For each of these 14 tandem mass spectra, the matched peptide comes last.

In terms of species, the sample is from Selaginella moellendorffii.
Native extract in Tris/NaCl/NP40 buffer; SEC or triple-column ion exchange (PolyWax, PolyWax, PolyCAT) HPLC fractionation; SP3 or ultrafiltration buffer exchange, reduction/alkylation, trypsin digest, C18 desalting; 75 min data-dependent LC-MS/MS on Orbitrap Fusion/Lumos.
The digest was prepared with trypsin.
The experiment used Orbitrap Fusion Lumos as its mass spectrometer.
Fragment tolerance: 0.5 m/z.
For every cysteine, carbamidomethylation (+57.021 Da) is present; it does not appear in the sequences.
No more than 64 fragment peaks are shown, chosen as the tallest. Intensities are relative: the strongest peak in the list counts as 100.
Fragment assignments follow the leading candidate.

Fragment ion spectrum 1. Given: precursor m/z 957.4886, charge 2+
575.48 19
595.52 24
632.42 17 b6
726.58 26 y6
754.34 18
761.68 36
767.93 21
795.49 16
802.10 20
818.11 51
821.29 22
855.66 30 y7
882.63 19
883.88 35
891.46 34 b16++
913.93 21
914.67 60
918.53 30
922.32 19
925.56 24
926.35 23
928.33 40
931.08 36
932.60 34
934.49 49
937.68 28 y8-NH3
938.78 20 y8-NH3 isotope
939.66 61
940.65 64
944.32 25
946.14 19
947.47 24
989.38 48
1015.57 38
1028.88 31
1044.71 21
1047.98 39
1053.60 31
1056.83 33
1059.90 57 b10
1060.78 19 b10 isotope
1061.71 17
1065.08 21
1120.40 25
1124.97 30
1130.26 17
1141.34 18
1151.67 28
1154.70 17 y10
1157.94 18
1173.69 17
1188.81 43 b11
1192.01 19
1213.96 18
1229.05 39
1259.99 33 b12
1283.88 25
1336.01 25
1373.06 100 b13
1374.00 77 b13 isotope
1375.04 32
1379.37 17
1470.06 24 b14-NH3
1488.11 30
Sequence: VKAM[+15.9949]SVQSLVEAINFFD 0.90
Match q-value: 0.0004
Residues the ladder does not order: V1-V6, S8-V10, N14-F16

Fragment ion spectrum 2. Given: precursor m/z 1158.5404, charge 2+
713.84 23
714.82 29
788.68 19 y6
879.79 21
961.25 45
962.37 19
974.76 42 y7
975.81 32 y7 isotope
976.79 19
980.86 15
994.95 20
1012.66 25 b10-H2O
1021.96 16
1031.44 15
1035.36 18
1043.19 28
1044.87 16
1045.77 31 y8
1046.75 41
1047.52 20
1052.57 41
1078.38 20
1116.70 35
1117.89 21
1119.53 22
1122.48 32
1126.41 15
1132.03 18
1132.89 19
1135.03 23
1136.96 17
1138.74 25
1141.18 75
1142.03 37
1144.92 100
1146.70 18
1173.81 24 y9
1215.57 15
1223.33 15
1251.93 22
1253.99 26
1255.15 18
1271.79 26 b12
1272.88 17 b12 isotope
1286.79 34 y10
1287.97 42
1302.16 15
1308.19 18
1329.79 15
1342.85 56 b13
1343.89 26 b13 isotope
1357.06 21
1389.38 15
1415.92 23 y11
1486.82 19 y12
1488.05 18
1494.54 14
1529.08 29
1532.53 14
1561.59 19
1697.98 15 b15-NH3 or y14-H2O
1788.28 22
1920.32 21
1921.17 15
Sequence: DDEAVANDAELQAWWNEVIK 0.90
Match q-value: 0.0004
Residues the ladder does not order: D1-D8, W15-K20

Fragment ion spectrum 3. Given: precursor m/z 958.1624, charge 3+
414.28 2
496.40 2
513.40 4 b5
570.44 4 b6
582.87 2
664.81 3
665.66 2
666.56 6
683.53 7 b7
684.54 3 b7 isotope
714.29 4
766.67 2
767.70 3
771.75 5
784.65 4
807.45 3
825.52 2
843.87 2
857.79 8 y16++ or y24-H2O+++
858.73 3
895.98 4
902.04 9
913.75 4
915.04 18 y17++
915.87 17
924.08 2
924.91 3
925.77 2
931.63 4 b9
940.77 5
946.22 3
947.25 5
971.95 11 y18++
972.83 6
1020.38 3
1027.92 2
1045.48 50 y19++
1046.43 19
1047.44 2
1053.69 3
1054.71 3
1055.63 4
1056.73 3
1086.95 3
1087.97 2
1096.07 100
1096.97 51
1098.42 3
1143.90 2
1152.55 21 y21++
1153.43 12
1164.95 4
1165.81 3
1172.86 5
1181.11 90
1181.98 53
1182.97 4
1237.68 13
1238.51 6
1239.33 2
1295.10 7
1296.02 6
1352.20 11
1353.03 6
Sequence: AVNDLGITFLDTADVYGPHTNEILVGK 0.99
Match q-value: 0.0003
Residues the ladder does not order: A1-L5, D11-K27

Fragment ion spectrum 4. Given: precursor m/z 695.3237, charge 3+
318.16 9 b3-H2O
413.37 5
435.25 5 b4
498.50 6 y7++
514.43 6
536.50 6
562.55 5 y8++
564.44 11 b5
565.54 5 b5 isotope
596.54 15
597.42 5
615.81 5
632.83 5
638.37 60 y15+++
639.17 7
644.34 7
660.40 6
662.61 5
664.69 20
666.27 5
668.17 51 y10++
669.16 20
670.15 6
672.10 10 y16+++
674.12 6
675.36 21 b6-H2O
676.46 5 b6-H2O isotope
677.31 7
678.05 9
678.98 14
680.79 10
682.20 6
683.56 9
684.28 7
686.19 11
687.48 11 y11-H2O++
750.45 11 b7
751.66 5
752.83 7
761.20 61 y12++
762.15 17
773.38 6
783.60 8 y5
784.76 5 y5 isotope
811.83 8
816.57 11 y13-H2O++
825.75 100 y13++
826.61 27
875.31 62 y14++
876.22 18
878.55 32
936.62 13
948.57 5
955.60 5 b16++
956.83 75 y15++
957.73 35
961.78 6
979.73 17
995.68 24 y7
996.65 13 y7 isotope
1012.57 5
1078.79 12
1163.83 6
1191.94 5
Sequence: ATYVEEGPNKPDWFM[+15.9949]QR 0.99
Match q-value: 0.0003
Residues the ladder does not order: E6-G7, P8-N9, P11-D12, W13-Q16

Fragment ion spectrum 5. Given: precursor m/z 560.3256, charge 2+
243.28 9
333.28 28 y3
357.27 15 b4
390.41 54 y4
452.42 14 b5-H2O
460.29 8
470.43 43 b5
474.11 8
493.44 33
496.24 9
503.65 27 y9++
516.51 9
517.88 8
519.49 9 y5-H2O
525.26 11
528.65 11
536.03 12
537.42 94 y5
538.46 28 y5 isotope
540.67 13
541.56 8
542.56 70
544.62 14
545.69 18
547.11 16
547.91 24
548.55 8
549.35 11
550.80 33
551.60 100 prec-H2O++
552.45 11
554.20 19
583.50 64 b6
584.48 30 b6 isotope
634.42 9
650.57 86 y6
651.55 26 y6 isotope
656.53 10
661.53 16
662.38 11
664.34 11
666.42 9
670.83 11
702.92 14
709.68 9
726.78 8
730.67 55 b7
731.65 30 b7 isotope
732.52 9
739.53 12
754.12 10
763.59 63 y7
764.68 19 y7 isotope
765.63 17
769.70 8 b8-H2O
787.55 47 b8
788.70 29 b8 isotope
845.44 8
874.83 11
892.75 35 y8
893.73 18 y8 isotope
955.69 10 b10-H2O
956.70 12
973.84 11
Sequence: GGLELLFGSVK 0.99
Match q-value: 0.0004
Residues the ladder does not order: S9-K11

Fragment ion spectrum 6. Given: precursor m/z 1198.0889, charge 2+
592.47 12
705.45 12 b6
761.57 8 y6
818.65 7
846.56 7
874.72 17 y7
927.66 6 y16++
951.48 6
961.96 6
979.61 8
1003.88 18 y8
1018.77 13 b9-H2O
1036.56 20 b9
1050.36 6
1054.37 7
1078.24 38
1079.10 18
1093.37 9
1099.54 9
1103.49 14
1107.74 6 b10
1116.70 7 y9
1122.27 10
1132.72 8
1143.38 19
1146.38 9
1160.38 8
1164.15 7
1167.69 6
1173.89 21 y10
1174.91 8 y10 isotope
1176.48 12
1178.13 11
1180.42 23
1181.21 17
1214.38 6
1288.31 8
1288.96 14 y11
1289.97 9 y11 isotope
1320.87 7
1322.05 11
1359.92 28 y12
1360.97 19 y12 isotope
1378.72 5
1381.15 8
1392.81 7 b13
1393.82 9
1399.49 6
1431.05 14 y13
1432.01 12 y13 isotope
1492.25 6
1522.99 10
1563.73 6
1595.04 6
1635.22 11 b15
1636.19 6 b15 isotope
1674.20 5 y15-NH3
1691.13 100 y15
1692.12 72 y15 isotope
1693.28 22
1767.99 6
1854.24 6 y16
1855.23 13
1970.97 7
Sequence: LAIEDYPYAADGLEIWDALEK 0.99
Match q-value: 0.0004
Residues the ladder does not order: L1-D5, P7-Y8, W16-K21

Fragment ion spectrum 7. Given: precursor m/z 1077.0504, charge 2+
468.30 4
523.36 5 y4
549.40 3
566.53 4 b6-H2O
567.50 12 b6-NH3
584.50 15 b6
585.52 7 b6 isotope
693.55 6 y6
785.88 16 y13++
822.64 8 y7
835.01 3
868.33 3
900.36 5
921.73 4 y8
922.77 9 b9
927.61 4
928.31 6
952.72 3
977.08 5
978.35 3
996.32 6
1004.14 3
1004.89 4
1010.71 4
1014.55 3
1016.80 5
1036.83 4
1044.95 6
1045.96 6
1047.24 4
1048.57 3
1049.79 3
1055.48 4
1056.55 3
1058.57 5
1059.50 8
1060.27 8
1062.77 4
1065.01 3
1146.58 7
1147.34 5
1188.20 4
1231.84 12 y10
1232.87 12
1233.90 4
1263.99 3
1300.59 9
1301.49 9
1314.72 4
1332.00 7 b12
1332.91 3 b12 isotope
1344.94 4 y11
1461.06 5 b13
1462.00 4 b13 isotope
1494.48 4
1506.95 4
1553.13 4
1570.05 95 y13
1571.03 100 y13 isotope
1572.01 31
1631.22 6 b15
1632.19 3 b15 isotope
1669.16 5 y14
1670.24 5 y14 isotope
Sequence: SLVANVPQLYM[+15.9949]VEGIDNFK 0.99
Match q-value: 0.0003
Residues the ladder does not order: S1-N5, P7-Q8, Y10-M11, G14-I15, D16-K19

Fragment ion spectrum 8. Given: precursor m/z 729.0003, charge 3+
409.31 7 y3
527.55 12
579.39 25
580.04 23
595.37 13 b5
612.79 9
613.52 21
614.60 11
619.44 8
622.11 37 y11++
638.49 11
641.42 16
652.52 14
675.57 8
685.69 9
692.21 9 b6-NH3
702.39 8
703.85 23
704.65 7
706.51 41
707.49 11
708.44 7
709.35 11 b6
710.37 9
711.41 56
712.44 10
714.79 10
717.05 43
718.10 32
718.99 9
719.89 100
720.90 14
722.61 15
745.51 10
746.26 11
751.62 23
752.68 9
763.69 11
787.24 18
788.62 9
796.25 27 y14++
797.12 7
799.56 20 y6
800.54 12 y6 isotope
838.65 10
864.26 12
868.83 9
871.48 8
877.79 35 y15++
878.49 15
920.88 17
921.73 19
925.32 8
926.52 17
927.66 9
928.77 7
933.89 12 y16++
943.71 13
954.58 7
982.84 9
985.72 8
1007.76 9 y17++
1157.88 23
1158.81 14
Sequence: GNFLYNAYGSNGQWGFFDK 0.99
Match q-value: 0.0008
Residues the ladder does not order: G1-N2, A7-Y8, G9-Q13, W14-F16, F17-K19

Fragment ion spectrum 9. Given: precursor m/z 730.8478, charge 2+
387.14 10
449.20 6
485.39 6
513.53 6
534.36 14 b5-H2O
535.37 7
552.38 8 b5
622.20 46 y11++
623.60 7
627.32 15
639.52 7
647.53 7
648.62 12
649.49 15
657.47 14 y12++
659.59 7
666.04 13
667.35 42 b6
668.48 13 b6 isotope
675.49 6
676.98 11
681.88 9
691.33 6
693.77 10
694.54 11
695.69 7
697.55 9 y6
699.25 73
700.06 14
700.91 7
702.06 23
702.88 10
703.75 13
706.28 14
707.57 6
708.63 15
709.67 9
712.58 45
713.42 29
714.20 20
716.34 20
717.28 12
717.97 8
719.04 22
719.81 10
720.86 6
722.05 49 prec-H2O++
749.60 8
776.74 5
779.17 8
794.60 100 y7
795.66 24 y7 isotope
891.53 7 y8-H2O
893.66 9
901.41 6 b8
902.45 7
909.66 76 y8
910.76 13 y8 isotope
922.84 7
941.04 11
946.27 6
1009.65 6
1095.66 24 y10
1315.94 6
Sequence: FAM[+15.9949]SVDPHNDALK 0.99
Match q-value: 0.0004
Residues the ladder does not order: S4-V5, N9-K13

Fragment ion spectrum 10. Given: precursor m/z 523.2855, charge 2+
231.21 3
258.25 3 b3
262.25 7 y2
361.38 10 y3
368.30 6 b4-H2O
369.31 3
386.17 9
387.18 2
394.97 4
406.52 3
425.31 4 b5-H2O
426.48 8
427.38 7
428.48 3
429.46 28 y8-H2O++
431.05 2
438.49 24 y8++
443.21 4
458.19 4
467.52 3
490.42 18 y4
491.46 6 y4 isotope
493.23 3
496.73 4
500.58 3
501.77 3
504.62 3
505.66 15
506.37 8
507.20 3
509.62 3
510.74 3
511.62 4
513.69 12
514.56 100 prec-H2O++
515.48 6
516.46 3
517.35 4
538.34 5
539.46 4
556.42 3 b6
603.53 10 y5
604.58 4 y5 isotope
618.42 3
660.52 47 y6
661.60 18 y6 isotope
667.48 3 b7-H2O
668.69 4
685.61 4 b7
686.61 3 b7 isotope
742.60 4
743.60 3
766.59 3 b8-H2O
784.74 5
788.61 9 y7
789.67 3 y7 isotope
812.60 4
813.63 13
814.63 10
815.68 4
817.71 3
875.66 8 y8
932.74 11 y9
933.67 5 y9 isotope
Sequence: LGSQGLEVSR 0.99
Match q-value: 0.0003
Residues the ladder does not order: S9-R10

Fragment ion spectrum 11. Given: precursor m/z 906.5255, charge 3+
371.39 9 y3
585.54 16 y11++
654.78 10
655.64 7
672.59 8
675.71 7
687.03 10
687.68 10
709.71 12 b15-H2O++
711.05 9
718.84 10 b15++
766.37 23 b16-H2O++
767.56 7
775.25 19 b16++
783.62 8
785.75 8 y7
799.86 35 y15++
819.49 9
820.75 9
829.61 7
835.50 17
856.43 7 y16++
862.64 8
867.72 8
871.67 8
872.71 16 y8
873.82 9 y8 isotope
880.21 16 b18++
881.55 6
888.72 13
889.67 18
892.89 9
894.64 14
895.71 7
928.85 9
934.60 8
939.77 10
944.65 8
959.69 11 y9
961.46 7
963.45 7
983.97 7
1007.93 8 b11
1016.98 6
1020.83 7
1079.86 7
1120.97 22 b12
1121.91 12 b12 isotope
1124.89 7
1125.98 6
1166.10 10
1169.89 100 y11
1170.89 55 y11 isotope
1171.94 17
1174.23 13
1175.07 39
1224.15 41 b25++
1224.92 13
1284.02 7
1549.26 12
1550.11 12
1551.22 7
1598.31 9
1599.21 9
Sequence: IIKPSAPAAASLPAFIPLSSSDLVVPR 0.90
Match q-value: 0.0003
Residues the ladder does not order: I1-S11, P13-F15, P17-L18, S21-V24, P26-R27

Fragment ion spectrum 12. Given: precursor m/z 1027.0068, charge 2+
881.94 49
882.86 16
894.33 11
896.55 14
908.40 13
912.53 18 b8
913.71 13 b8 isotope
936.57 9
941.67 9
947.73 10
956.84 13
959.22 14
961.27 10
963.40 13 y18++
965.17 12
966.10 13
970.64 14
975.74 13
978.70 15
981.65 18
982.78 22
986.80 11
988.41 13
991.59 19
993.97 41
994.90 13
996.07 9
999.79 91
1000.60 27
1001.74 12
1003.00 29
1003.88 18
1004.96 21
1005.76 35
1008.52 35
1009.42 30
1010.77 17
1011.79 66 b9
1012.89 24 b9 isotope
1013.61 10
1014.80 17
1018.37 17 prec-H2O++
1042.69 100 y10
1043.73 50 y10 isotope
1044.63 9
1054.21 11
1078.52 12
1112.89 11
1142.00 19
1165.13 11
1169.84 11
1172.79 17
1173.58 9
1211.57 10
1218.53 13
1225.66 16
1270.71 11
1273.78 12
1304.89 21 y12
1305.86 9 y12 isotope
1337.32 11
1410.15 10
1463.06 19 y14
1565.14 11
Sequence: KDVFTGTYVPSTGFTGGYR 0.90
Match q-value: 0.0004
Residues the ladder does not order: D2-T5, G6-T7, P10-R19

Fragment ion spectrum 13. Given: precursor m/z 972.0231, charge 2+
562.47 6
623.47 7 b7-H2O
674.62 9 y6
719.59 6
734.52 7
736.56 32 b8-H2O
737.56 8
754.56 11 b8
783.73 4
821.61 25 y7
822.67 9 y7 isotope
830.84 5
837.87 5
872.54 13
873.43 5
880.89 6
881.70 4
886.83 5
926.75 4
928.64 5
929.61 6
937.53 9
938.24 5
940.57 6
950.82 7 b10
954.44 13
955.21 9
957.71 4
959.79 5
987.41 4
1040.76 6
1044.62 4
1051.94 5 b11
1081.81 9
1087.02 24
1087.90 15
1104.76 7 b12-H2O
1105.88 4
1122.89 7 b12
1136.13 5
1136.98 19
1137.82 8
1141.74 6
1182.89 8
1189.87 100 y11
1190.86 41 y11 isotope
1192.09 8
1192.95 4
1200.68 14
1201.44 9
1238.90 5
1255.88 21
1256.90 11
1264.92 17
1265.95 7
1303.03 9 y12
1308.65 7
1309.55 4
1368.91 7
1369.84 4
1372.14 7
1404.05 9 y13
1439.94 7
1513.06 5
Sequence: NPLSGATIPVTAFPFASPR 0.90
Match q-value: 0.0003
Residues the ladder does not order: N1-A6, P9-V10, P14-R19

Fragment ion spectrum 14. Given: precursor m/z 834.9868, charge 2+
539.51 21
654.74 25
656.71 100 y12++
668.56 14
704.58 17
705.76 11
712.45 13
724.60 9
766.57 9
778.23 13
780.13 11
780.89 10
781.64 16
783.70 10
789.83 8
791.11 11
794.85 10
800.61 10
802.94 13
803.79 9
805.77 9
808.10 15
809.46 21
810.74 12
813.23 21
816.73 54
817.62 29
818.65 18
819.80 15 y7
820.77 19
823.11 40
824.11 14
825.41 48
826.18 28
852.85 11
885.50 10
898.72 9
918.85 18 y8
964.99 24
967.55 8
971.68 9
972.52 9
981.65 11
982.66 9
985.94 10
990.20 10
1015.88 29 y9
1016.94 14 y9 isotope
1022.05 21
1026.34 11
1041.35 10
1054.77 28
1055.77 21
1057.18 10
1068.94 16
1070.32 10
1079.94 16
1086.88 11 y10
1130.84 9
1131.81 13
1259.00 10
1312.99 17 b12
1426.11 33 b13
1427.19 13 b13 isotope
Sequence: DIEPQAPVHVILIPK 0.90
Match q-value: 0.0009
Residues the ladder does not order: D1-E3, P4-Q5, H9-L12, P14-K15